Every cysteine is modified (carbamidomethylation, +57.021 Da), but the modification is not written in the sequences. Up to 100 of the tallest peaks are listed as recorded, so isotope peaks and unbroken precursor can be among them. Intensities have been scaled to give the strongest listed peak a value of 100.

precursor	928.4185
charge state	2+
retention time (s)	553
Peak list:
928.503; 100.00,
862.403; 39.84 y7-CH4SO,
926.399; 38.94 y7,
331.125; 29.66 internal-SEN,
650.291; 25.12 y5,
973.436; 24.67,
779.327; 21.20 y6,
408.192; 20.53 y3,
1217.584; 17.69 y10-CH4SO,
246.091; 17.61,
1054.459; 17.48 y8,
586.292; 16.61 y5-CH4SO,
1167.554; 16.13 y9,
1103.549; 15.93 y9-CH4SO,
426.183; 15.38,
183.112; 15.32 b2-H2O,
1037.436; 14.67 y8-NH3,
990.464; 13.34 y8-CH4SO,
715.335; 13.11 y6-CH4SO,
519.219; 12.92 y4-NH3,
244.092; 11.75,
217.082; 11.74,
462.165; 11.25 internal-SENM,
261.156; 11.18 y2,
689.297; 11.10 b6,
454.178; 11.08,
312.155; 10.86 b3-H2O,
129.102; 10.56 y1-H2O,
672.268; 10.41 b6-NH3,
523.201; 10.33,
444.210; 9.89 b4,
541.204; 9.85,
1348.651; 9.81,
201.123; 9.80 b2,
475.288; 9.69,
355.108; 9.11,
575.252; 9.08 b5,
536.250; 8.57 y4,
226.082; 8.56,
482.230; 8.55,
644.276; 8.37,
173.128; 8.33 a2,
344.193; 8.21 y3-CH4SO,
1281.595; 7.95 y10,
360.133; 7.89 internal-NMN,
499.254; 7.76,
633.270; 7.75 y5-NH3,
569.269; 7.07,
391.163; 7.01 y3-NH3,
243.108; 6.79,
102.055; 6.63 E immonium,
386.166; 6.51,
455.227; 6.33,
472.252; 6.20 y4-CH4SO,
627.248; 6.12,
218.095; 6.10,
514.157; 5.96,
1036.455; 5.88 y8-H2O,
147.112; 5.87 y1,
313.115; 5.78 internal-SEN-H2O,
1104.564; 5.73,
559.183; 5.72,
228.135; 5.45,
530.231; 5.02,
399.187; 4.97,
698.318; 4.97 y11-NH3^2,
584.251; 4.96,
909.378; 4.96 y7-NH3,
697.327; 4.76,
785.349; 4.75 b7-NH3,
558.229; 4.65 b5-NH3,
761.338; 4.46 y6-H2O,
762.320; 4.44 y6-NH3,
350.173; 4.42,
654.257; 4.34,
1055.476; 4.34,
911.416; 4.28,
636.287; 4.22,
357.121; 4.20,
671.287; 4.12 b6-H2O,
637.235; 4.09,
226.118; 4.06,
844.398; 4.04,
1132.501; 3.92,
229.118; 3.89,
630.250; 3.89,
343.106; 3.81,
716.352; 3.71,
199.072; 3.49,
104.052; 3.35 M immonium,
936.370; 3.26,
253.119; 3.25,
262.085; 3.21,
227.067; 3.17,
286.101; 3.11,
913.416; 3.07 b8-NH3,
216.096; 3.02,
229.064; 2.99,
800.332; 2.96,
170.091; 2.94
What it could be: {"ISENMNLQFENQM(ox)NK": "99%"}
Modified residues: oxidation on M13 | Chemical formula: C76H122N22O28S2 | Bond coverage: 12 of 14 | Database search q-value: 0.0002 | Precursor neutral mass: 1854.822 Da | Residues whose order the peaks leave open: I1-S2, E3-N4

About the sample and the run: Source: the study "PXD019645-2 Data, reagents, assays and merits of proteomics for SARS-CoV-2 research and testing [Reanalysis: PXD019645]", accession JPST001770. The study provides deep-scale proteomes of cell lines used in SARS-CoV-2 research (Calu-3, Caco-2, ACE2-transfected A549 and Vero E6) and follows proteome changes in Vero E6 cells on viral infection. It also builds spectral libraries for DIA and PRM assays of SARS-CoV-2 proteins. Cleavage enzyme: trypsin. What were the spectra measured on? Orbitrap Fusion Lumos.